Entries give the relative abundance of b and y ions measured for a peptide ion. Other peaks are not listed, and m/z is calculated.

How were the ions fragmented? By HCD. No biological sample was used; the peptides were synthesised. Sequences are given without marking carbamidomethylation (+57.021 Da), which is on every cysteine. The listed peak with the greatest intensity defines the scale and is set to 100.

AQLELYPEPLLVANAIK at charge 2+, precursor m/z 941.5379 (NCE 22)
1164.699 | 100 <y11+>
718.377 | 61 <b6+>
555.314 | 28 <b5+>
1327.762 | 24 <y12+>
442.230 | 14 <b4+>
200.103 | 8 <b2+>
313.187 | 7 <b3+>
1440.846 | 7 <y13+>
938.603 | 6 <y9+>
841.990 | 5 <y15++>
516.314 | 4 <y5+>
664.385 | 3 <y12++>
1569.889 | 3 <y14+>
615.382 | 2 <y6+>
944.472 | 2 <b8+>
1067.646 | 2 <y10+>
445.277 | 1 <y4+>
728.466 | 1 <y7+>
1682.973 | 1 <y15+>

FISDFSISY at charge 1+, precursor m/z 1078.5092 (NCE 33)
463.219 | 100 <b4+>
261.160 | 92 <b2+>
348.192 | 56 <b3+>
269.113 | 35 <y2+>
697.319 | 35 <b6+>
610.287 | 23 <b5+>
182.081 | 4 <y1+>
810.403 | 4 <b7+>
897.435 | 4 <b8+>
616.298 | 3 <y5+>

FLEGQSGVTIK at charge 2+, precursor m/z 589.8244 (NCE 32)
918.489 | 100 <y9+>
789.446 | 57 <y8+>
261.160 | 45 <b2+>
604.366 | 23 <y6+>
361.245 | 20 <y3+>
517.334 | 11 <y5+>
1031.573 | 10 <y10+>
147.113 | 8 <y1+>
732.425 | 7 <y7+>
260.197 | 5 <y2+>
390.202 | 5 <b3+>
460.313 | 3 <y4+>
516.290 | 2 <y10++>
447.224 | 1 <b4+>

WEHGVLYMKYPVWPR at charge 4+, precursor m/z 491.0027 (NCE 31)
654.372 | 100 <y5+>
458.251 | 96 <y3+>
272.172 | 82 <y2+>
817.436 | 41 <y6+>
175.119 | 34 <y1+>
609.278 | 29 <b5+>
327.690 | 23 <y5++>
557.319 | 20 <y4+>
620.321 | 19 <y9++>
473.269 | 15 <y7++>
722.362 | 14 <b6+>
538.789 | 11 <y8++>
510.210 | 10 <b4+>
676.863 | 10 <y10++>
945.531 | 10 <y7+>
409.221 | 9 <y6++>
885.425 | 9 <b7+>
1016.466 | 8 <b8+>
453.188 | 6 <b3+>
702.842 | 6 <b11++>
136.589 | 5 <y2++>
229.629 | 4 <y3++>
572.784 | 4 <b9++>
752.376 | 4 <b12++>
1076.571 | 4 <y8+>
227.098 | 2 <b3++>
255.608 | 2 <b4++>
305.143 | 2 <b5++>
316.129 | 2 <b2+>
361.685 | 2 <b6++>
754.908 | 2 <y12++>
413.883 | 1 <y9+++>
436.546 | 1 <b10+++>

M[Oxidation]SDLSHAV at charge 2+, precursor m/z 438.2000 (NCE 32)
413.214 | 100 <y4+>
326.182 | 61 <y3+>
526.298 | 45 <y5+>
641.325 | 38 <y6+>
728.357 | 29 <y7+>
235.075 | 28 <b2+>
189.123 | 27 <y2+>
118.086 | 24 <y1+>
550.218 | 23 <b5+>
350.102 | 14 <b3+>
344.142 | 9 <b6++>
263.653 | 8 <y5++>
463.186 | 5 <b4+>

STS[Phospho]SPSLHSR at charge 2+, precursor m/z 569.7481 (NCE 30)
696.379 | 100 <y6+>
783.411 | 73 <y7+>
392.209 | 30 <y7++>
348.693 | 25 <y6++>
399.210 | 21 <y3+>
189.087 | 20 <b2+>
599.326 | 19 <y5+>
262.151 | 15 <y2+>
950.409 | 13 <y8+>
475.708 | 10 <y8++>
175.119 | 7 <y1+>
356.085 | 6 <b3+>

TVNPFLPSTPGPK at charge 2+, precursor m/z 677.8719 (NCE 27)
683.372 | 100 <y7+>
1040.578 | 61 <y10+>
577.814 | 41 <y11++>
520.792 | 30 <y10++>
201.123 | 25 <b2+>
315.166 | 22 <b3+>
796.456 | 20 <y8+>
1154.620 | 14 <y11+>
943.525 | 11 <y9+>
398.240 | 9 <y4+>
672.372 | 6 <b6+>
342.190 | 5 <y7++>
559.287 | 4 <b5+>
412.219 | 2 <b4+>
499.287 | 2 <y5+>
586.320 | 2 <y6+>

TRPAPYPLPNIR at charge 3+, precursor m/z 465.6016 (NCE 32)
499.299 | 100 <y4+>
686.362 | 69 <b6+>
426.246 | 58 <b4+>
709.436 | 50 <y6+>
262.153 | 25 <b5++>
612.383 | 11 <y5+>
175.119 | 8 <y1+>
250.153 | 7 <y4++>
392.211 | 5 <b7++>
258.156 | 4 <b2+>
355.221 | 4 <y6++>
402.246 | 4 <y3+>
523.299 | 4 <b5+>
343.685 | 3 <b6++>
288.203 | 2 <y2+>
213.627 | 1 <b4++>
872.499 | 1 <y7+>